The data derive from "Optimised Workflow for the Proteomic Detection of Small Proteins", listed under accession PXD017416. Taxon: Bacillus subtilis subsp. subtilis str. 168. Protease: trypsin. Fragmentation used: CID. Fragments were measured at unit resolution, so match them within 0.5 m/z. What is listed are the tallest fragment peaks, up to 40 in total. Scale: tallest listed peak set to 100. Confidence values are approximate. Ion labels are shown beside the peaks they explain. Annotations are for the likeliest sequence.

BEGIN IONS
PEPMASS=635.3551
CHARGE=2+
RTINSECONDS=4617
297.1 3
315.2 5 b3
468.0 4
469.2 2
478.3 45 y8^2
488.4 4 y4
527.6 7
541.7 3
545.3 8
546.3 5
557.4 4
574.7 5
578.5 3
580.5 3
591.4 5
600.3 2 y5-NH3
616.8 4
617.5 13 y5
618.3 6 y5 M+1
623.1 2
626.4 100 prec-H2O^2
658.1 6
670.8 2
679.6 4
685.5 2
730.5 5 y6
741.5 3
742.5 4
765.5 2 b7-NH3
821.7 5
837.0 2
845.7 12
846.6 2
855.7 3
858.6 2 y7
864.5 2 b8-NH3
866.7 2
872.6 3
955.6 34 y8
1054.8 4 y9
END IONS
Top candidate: QSVPQLEVLEK (almost certain, 99%)
Modified residues: none; Elemental formula: C56H96N14O19; Precursor error: -1.6 ppm; Bonds covered: 6 of 10; Protein: NDP-glycosyltransferase YjiC (yjiC, O34539); Position in protein: 276-286; Observed mass: 1268.696 Da; Residues the ladder does not order: Q1-S2, V8-K11